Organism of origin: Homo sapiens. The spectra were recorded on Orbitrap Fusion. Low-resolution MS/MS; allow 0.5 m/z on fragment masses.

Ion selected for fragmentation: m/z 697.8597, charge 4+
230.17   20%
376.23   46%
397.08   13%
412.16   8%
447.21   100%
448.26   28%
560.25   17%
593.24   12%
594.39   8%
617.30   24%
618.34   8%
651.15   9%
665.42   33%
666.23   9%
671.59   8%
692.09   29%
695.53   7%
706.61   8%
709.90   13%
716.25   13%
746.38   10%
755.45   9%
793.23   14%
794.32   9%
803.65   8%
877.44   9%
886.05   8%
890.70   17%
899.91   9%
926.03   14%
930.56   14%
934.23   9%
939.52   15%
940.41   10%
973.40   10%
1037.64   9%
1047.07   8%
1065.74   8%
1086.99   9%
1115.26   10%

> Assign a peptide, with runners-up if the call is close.
[+229.1629]-S[+79.9663]ITVTQDEGIRPSTTM[+15.9949]EGLAK[+229.1629] [0.90] or [+229.1629]-SIT[+79.9663]VTQDEGIRPSTTM[+15.9949]EGLAK[+229.1629] [0.05]

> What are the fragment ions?
376.23 -> y1 | 397.08 -> b1 | 412.16 -> b2-98 | 447.21 -> y2 | 448.26 -> y2 iso1 | 560.25 -> y3 | 593.24 -> b3-18 | 617.30 -> y4 | 618.34 -> y4 iso1 | 706.61 -> b11-98^2 | 746.38 -> y5 | 755.45 -> b11^2 | 793.23 -> b5-18 | 794.32 -> b5-18 iso1 | 899.91 -> b15-98^2 | 939.52 -> b15-18^2 or b6 | 973.40 -> b16-98^2 | 1037.64 -> b17-98^2 | 1065.74 -> b18-98^2 | 1086.99 -> b17^2 | 1115.26 -> b18^2

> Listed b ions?
b1, b11, b17 and b18.

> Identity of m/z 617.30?
The signal at m/z 617.30 is annotated y4: the last 4 residues (GLAK), charge 1+.